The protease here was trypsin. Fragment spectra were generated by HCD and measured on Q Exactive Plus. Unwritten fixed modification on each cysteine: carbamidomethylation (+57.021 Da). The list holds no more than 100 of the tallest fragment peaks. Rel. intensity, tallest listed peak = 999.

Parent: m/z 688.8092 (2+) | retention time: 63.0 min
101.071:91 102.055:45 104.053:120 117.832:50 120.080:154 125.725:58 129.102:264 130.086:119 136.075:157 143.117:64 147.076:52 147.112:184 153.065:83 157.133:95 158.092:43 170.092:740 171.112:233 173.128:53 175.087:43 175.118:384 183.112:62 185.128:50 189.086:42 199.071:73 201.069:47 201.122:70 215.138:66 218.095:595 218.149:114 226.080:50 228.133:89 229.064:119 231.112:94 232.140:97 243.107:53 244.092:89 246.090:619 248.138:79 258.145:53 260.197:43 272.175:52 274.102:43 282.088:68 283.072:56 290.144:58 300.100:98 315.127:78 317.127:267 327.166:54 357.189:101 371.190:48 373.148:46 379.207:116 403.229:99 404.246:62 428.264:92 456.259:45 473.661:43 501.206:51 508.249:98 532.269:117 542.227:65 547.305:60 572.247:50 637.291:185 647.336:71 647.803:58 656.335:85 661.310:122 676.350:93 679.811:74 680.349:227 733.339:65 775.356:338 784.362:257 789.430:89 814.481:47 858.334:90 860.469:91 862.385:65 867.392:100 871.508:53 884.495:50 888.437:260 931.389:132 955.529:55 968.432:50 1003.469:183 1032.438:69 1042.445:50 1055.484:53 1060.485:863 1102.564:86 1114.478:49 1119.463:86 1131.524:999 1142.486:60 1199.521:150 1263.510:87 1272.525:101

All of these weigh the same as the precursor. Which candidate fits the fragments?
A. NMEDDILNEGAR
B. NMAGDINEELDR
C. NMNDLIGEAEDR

B
Matched b and y ions by option: 3 for A, 12 for B and 4 for C.

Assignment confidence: confident
Peaks accounted for: {"y1": 175.118, "y2": 290.144, "y3": 403.229, "y4": 532.269, "y5": 661.310, "y6": 775.356, "y7": 888.437, "y8": 1003.469, "y9": 1060.485, "y10": 1131.524, "b2": 246.090, "b3": 317.127, "y1-NH3": 158.092, "b2-NH3": 229.064, "b3-NH3": 300.100, "a2": 218.095, "internal-NE-H2O": 226.080, "internal-IN": 228.133, "internal-NE": 244.092, "E immonium": 102.055, "M immonium": 104.053}
Likely also present: QFNQALEESIAK/2 at m/z 689.36, with y1 147.112, y2 218.149, y5 547.305, y6 676.350, y7 789.430, y8 860.469, y10 1102.564